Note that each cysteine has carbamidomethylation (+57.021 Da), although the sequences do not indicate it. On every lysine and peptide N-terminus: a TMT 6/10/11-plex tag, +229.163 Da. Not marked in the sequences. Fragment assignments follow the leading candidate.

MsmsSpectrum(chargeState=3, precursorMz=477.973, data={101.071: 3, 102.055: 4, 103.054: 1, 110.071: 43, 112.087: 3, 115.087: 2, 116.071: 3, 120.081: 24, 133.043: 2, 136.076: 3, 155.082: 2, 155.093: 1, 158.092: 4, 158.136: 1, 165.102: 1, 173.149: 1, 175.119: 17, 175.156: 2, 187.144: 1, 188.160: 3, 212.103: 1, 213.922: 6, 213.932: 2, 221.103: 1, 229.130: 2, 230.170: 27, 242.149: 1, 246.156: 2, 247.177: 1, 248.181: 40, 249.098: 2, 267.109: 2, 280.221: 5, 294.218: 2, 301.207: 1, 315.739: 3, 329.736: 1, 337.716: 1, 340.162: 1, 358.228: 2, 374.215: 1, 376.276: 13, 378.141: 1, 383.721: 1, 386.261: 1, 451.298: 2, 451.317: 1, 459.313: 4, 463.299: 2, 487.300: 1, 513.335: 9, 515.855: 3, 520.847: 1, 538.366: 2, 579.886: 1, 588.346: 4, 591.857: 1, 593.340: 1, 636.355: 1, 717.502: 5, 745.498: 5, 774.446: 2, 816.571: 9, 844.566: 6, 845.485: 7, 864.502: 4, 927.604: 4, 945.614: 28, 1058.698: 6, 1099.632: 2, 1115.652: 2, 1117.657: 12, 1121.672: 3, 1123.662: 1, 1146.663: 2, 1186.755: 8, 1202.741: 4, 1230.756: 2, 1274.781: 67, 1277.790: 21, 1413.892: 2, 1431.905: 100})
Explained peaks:
* 101.07 = immonium Q
* 112.09 = immonium R-NH3
* 158.09 = y1-NH3
* 175.12 = y1
* 229.13 = y2-NH3
* 230.17 = whole tag
* 246.16 = y2
* 294.22 = b1++
* 329.74 = b2++
* 374.22 = y3
* 487.30 = y4
* 520.85 = b6-H2O++
* 588.35 = y5
* 717.50 = a3
* 745.50 = b3
* 774.45 = y7
* 816.57 = a4
* 844.57 = b4
* 845.49 = y8
* 927.60 = b5-H2O
* 945.61 = b5
* 1058.70 = b6
* 1186.76 = b7
* 1431.91 = prec
Hits:
* KASVTIQAR: 0.99
Mods: only the fixed ones; Chemical formula: C57[13C]8H116N16[15N]2O17; Monoisotopic mass: 1430.8975 Da; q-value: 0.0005; Protein: Coiled-coil domain-containing protein 6 (CCDC6, Q16204); Organism: Homo sapiens; Precursor neutral mass: 1430.897 Da

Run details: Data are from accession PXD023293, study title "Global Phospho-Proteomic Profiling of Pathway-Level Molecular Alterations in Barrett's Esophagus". The origin of the sample is Homo sapiens. Digest: trypsin. Instrument for these spectra: Q Exactive HF-X. Peaks come from MaxQuant's processed lists, in which most multiply charged fragments are given as 1+.